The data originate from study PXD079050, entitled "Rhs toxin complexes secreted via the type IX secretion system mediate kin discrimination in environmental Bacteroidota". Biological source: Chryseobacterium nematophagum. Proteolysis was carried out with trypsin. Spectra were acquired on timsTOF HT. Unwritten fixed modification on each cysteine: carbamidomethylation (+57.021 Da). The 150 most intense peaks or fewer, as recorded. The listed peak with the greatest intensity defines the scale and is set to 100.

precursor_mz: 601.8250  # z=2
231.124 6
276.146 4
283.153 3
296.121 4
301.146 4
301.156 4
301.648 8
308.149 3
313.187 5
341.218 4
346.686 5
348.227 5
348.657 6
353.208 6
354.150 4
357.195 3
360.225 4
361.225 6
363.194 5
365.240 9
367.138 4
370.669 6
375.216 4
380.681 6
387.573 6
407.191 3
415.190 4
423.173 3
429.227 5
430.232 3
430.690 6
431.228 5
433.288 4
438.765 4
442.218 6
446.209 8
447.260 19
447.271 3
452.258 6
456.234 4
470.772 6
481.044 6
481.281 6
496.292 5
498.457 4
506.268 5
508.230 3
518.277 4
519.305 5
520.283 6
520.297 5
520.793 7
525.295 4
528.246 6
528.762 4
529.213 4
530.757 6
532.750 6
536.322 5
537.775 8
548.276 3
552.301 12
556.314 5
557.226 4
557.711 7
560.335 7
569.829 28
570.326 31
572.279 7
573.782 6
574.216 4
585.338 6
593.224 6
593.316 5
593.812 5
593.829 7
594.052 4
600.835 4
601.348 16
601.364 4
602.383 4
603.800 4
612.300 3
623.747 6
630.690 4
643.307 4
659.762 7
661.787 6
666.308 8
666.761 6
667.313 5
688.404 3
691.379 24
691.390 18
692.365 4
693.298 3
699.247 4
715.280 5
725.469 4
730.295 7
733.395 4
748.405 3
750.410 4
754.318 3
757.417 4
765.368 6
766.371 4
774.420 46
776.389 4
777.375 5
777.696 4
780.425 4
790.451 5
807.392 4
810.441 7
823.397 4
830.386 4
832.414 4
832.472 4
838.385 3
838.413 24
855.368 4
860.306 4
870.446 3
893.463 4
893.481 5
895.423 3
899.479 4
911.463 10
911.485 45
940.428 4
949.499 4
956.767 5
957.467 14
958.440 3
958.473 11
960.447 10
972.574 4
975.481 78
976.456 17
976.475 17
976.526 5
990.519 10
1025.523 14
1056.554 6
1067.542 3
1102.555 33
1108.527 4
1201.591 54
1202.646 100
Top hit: VKHM(ox)MISNVK (prob. 95%)
Modified residues: oxidation on M4 | Intensity explained: 38% | Bonds covered: 9 of 9 | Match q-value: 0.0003
Labelled peaks: precursor+ at 1202.646, y8+ at 975.481, y7-CH4SO+ at 774.420, y8-CH4SO+ at 911.485, precursor-CH4SO++ isotope at 570.326, precursor-CH4SO++ at 569.829, y6+ at 691.379, y7+ at 838.413, y4+ at 447.260, b8+ at 957.467, y9++ at 552.301, b8+ isotope at 958.473, y5+ at 560.335, b9+ at 1056.554, precursor-NH3++ at 593.316, y3+ at 360.225, b5+ at 643.307, b9++ at 528.762, b8-CH4SO+ at 893.463, b8-NH3+ at 940.428, y8-NH3+ at 958.440